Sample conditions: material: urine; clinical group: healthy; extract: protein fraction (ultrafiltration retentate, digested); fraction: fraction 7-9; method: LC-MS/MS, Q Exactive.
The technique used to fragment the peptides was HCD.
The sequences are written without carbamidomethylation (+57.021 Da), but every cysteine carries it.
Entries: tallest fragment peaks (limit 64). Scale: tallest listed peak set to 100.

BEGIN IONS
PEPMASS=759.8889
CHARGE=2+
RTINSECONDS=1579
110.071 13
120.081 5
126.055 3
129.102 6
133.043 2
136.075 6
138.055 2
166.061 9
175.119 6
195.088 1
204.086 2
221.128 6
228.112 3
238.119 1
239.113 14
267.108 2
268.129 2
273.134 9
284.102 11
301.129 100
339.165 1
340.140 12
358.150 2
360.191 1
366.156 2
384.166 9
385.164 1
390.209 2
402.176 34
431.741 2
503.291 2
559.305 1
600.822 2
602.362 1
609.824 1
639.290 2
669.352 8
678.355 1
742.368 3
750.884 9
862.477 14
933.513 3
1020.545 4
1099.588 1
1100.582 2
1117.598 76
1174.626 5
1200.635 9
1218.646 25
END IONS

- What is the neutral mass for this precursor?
  The value is 1517.763 Da, the product of (m/z − 1.00728) and 2.

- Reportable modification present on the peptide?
  Nope.

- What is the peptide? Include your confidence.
  YHTPSAPYVLSQR (99%)

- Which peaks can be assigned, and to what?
  301.129 is b2 | 1117.598 is y10 | 402.176 is b3 | 1218.646 is y11 | 239.113 is internal HT | 862.477 is y7 | 110.071 is immonium H | 750.884 is prec-H2O²⁺ | 1200.635 is y11-H2O | 273.134 is a2 | 384.166 is b3-H2O | 669.352 is y12-H2O²⁺ | 175.119 is y1 | 136.075 is immonium Y | 1020.545 is y9 | 933.513 is y8 | 600.822 is y11-H2O²⁺ | 390.209 is y3 | 639.290 is b6-H2O | 503.291 is y4 | 431.741 is y7²⁺ | 1099.588 is y10-H2O | 559.305 is y10²⁺ | 602.362 is y5 | 360.191 is internal PYV | 678.355 is y12²⁺ | 609.824 is y11²⁺